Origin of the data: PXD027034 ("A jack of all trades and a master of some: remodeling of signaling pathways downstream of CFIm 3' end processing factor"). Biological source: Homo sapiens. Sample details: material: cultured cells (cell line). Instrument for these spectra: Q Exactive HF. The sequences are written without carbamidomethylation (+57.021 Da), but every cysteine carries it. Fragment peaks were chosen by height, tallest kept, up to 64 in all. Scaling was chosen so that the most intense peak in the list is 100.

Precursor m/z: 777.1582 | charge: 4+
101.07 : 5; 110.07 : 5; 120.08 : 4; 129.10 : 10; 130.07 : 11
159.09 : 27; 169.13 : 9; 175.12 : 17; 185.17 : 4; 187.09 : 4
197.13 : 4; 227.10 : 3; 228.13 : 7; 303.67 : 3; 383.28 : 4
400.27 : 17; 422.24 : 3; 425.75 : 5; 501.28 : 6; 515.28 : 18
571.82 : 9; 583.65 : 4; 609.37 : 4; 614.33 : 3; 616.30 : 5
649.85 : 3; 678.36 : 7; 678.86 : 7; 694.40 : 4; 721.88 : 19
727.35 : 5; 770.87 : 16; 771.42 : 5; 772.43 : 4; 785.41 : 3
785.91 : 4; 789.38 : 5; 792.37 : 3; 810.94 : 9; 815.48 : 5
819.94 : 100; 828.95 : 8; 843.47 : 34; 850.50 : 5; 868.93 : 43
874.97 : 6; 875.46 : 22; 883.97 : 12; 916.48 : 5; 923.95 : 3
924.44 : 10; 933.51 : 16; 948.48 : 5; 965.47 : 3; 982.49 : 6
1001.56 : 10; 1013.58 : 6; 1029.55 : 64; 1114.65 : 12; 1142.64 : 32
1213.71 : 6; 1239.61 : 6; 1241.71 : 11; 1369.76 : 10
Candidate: LIRPEYAWIVQPVSGAVYDRPGAS[Phospho]PKR
Est. probability: 99%
Modifications: phosphorylation on S24 | Chemical formula: C139H218N39O40P | Precursor error: +2.4 ppm | Matched intensity: 82% | Backbone bonds with an ion: 14 of 26 | Protein: Nuclear pore complex protein Nup160 (NUP160, Q12769) | Location: 1134-1160
Explained peaks: y1 = 175.12; y3 = 400.27; y7 = 792.37; y8 = 948.48; y13++ = 727.35; y14++ = 770.87; y16++ = 868.93; y18++ = 982.49; b3 = 383.28; b5 = 609.37; b6 = 772.43; b7 = 843.47; b7++ = 422.24; b8 = 1029.55; b8++ = 515.28; b9 = 1142.64; b9++ = 571.82; b10 = 1241.71; b11 = 1369.76; y7-H3PO4 = 694.40; y8-H3PO4 = 850.50; y8-H3PO4++ = 425.75; y11-H3PO4++ = 614.33; y12-H3PO4++ = 649.85; y13-H3PO4++ = 678.36; y14-H3PO4++ = 721.88; y15-H3PO4++ = 771.42; y16-H3PO4++ = 819.94; y17-H3PO4++ = 883.97; y17-H2O++ = 923.95; y17-NH3++ = 924.44; y18-H3PO4++ = 933.51; a7 = 815.48; a8 = 1001.56; a9 = 1114.65; a10 = 1213.71; PV-CO internal = 169.13; PV internal = 197.13; PE internal = 227.10; VQ internal = 228.13; immonium Q = 101.07; immonium W = 159.09; y13-H3PO4++ isotope = 678.86